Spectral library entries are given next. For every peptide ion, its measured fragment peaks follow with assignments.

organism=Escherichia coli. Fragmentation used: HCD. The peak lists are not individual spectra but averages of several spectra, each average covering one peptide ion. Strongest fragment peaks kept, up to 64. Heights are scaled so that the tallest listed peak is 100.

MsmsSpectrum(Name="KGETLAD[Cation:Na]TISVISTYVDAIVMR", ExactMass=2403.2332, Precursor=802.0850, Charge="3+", peak_mz=[101.107, 112.087, 120.081, 129.102, 136.076, 145.097, 158.093, 169.098, 173.092, 175.119, 186.124, 187.145, 219.150, 247.144, 286.140, 288.120, 289.134, 297.156, 302.150, 306.161, 315.167, 320.161, 388.203, 398.205, 402.247, 405.230, 501.303, 518.314, 519.758, 555.297, 589.349, 602.329, 703.374, 704.376, 738.386, 845.445, 878.473, 887.477, 902.964, 931.487, 938.478, 944.995, 966.508, 994.527, 995.022, 1020.503, 1022.525, 1038.516, 1044.065, 1044.567, 1045.546, 1067.558, 1101.561, 1109.582, 1110.576, 1115.608, 1117.589, 1130.083, 1137.586, 1138.578, 1154.587, 1222.674, 1267.679, 1687.822], RelativeIntensity=[7, 6, 49, 49, 31, 8, 8, 8, 9, 67, 9, 7, 11, 6, 12, 8, 15, 7, 28, 11, 11, 9, 9, 8, 16, 10, 8, 10, 11, 10, 100, 9, 15, 44, 12, 17, 7, 90, 11, 17, 23, 7, 25, 14, 21, 11, 7, 10, 8, 12, 18, 16, 9, 21, 23, 8, 8, 7, 12, 47, 36, 7, 10, 7], ion=["a1", "imm R-NH3", "", "", "imm Y", "", "", "b2-NH3", "", "y1", "b2", "", "", "", "internal VDA", "internal GET", "y2-NH3", "b3-H2O", "", "y2", "b3", "", "y3-NH3", "b4-H2O", "", "y3", "", "y4", "b10++", "", "y5", "", "", "y6", "", "", "", "", "y16++", "", "y17++", "", "y8", "", "y18++", "b10-H2O", "", "b10", "", "", "y19++", "y9", "y20-NH3++", "a11", "a11 iso1", "", "", "", "b11", "y21++", "y10", "", "y11", ""])
Certainty: very high